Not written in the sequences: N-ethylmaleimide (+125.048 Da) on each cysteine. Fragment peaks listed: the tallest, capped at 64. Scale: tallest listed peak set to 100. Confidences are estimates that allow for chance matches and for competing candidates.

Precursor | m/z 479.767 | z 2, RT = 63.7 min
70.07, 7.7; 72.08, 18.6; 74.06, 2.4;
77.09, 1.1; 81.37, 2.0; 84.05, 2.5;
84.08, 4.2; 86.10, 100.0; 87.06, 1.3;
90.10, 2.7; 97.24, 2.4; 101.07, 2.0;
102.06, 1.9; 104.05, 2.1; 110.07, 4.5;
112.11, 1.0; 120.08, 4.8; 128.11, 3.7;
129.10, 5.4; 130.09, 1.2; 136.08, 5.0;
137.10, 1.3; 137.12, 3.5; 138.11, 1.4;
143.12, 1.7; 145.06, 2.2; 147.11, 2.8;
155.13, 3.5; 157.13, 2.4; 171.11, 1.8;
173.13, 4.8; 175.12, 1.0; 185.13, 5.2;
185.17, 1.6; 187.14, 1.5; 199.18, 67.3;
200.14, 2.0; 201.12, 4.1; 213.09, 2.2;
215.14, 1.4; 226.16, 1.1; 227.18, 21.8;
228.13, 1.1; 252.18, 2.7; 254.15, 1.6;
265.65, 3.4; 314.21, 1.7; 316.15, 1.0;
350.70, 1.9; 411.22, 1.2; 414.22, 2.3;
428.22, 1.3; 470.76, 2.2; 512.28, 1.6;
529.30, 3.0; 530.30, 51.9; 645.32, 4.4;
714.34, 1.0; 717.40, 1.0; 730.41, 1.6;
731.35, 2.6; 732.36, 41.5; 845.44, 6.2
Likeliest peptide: LLSDPTFR(+10.01) (0.99)
Modified residues: a heavy SILAC label on R8 | Calculated mass: 957.5159 Da | Intensity explained: 76% | From protein: LD33793p (Dmel\CG8379, Q7KSU3) | Location: 190-197 | Taxon: Drosophila melanogaster | Neutral mass: 957.519 Da | Residues the ladder does not order: P5-F7
Identified fragments: y1 185.13, y4 530.30, y4^2 265.65, y5 645.32, y6 732.36, y7 845.44, b2 227.18, b3 314.21, y6-H2O 714.34, y7-H2O^2 414.22, b4-H2O 411.22, a2 199.18, precursor-H2O^2 470.76, int. LS-CO 173.13, int. LS 201.12, int. DP 213.09, int. LSD 316.15, imm. P 70.07, imm. T 74.06, imm. L/I 86.10, imm. F 120.08

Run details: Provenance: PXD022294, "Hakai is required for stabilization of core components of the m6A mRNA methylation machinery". Material from Drosophila melanogaster was analysed. The sample: strain: S2R+; material: cells; silac mix: Hakai knockdown (heavy) vs lacZ control knockdown (light), forward. enzyme=trypsin. Spectra from Q Exactive Plus, fragmentation method HCD.